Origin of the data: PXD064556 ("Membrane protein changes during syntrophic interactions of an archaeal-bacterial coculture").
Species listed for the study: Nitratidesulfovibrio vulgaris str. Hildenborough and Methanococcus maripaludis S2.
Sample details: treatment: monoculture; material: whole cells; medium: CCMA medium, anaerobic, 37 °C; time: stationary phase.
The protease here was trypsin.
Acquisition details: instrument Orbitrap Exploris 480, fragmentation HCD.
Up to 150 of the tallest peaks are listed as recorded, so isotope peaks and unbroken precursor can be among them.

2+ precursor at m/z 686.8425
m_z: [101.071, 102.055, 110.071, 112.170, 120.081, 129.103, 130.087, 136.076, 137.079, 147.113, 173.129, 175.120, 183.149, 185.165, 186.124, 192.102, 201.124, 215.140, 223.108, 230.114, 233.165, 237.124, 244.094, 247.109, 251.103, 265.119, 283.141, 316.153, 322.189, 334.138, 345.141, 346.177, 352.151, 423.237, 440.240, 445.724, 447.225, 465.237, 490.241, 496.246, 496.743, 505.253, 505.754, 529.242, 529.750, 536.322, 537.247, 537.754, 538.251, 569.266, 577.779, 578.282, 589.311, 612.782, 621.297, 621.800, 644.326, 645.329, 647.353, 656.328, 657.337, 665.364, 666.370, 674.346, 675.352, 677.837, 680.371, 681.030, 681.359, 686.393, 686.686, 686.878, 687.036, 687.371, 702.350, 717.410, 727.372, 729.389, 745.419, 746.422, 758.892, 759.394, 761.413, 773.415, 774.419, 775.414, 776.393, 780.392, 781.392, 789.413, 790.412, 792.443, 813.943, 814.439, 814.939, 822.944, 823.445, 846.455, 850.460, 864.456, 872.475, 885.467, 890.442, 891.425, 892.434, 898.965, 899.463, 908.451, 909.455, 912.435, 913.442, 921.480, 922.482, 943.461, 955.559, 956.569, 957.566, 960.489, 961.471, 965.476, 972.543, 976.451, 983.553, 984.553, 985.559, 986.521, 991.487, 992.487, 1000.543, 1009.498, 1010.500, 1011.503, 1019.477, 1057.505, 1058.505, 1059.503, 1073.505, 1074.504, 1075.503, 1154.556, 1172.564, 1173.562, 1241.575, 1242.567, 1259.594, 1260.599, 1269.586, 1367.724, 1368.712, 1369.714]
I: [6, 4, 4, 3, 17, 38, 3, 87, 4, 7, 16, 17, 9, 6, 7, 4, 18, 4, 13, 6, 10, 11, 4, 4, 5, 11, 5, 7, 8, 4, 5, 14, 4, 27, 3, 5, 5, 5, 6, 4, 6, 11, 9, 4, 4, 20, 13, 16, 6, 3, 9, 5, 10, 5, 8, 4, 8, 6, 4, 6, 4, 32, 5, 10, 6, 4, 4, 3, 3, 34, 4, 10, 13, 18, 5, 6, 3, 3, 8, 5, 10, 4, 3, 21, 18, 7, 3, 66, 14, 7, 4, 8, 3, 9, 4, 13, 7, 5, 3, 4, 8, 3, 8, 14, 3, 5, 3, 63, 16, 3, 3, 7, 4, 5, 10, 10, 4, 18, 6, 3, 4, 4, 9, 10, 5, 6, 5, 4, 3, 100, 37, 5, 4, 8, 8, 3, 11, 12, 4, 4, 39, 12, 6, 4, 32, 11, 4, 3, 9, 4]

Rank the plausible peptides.
LSYTQDEITFR
Probability: 99%

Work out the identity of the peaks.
{"1009.498": "y8", "136.076": "imm(Y)", "780.392": "y6", "908.451": "y7", "1172.564": "y9", "1010.500": "y8 M+1", "1259.594": "y10", "665.364": "y5", "423.237": "y3", "536.322": "y4", "201.124": "b2", "175.120": "y1", "120.081": "imm(F)", "173.129": "a2", "909.455": "y7 M+1", "781.392": "y6 M+1", "891.425": "y7-NH3", "346.177": "b3-H2O", "223.108": "internal-SY-CO", "1173.562": "y9 M+1", "237.124": "internal-YT-CO", "505.253": "y8²⁺", "1260.599": "y10 M+1", "265.119": "internal-YT", "577.779": "y9-H2O²⁺", "505.754": "y8²⁺ M+1", "322.189": "y2", "890.442": "y7-H2O", "621.297": "y10-H2O²⁺", "1241.575": "y10-H2O", "101.071": "imm(Q)", "230.114": "internal-TQ", "496.743": "y8-NH3²⁺", "666.370": "y5 M+1", "991.487": "y8-H2O", "465.237": "b4", "578.282": "y9-H2O²⁺ M+1", "251.103": "internal-SY", "445.724": "y7-H2O²⁺", "1011.503": "y8 M+2", "345.141": "internal-TQD", "447.225": "b4-H2O", "496.246": "y8-H2O²⁺", "334.138": "internal-SYT-H2O", "352.151": "internal-SYT", "992.487": "y8-H2O M+1", "621.800": "y10-H2O²⁺ M+1", "102.055": "imm(E)", "677.837": "p-H2O²⁺", "247.109": "internal-YT-H2O", "215.140": "internal-IT", "244.094": "internal-QD", "137.079": "imm(Y) M+1", "1154.556": "y9-H2O", "647.353": "y5-H2O", "892.434": "y7-NH3 M+1"}
Probable second peptide in the scan: SDIVKLDNTINEKVWER, 3+, precursor 687.04. Ions: b3 316.153, y3 490.241, y4 589.311, y5 717.410, y6 846.455, b8 885.467, y7 960.489, b9 986.521